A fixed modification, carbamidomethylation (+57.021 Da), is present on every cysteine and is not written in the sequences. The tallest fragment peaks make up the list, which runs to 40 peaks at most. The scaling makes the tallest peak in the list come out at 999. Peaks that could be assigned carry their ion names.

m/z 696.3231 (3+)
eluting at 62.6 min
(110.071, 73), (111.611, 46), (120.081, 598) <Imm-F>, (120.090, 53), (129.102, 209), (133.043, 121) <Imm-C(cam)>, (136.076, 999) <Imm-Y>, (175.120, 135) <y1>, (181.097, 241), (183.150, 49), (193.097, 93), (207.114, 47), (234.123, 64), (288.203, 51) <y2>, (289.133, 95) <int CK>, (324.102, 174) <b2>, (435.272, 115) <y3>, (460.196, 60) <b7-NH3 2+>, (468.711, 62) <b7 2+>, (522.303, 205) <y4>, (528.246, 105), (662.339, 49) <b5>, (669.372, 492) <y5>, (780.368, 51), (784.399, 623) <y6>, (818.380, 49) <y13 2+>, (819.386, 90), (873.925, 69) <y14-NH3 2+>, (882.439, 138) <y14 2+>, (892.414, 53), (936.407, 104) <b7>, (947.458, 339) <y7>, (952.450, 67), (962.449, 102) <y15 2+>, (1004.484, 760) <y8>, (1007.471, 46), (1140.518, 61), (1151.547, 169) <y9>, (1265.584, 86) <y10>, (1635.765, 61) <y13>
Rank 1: YCKPLCNFGYDFSFLR (prob. 99%)
Molecular formula: C97H135N23O25S2; Calculated mass: 2085.9441 Da; Mass error: +1.6 ppm; Cleavages seen: 14 of 15; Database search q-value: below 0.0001; Neutral mass: 2085.947 Da

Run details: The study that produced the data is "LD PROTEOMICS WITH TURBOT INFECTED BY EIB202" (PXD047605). organism=Scophthalmus maximus. Recorded for this sample: material: liver lipid droplets; time: 48 hours post-injection; treatment: PBS injection (control). Digestion of the proteins employed trypsin. Spectra were acquired by HCD fragmentation; the instrument was Q Exactive HF.